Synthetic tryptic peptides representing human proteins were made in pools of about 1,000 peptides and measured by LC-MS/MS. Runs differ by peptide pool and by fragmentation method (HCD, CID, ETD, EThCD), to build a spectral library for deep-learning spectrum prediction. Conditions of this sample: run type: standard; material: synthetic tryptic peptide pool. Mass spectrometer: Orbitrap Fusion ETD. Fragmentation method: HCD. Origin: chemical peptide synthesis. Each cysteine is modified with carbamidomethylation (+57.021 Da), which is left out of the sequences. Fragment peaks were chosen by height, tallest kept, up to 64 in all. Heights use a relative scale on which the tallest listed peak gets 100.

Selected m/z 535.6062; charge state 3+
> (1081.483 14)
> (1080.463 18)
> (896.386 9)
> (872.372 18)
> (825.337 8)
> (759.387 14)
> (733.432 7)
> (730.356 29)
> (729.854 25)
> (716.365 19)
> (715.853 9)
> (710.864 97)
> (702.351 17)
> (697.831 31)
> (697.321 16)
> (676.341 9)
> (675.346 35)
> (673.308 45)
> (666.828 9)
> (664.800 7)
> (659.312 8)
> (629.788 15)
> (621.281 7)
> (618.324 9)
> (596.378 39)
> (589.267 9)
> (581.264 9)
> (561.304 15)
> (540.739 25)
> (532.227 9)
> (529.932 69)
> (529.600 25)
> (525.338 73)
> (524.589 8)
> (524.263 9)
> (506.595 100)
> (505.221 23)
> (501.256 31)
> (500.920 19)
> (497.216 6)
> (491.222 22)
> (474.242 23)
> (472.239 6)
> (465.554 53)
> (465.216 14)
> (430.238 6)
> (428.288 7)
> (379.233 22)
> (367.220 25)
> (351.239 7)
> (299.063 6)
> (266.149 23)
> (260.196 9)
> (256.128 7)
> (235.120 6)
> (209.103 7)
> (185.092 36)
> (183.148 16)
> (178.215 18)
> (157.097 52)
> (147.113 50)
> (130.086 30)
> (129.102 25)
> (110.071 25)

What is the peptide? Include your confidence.
1. SPANNHNHHAPPAIK 0.99

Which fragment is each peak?
110.071: imm. H
129.102: y1-H2O
130.086: y1-NH3
147.113: y1
157.097: a2
185.092: b2
209.103: HA internal
256.128: b3
260.196: y2
266.149: APP internal
367.220: y7(2+)
379.233: PPAI internal
428.288: y4
474.242: y13(3+)
505.221: b9(2+)
506.595: y14(3+)
525.338: y5
529.600: precursor-H2O(3+)
529.932: precursor-NH3(3+)
532.227: b10-NH3(2+)
540.739: b10(2+)
561.304: y10(2+)
589.267: b11(2+)
596.378: y6
618.324: y11(2+)
621.281: b6
664.800: b13-NH3(2+)
666.828: y12-NH3(2+)
673.308: b13(2+)
675.346: y12(2+)
702.351: y13-NH3(2+)
710.864: y13(2+)
729.854: b14(2+)
730.356: b14(2+) M+1
733.432: y7
759.387: y14(2+)
872.372: b8
1080.463: b10
1081.483: b10 M+1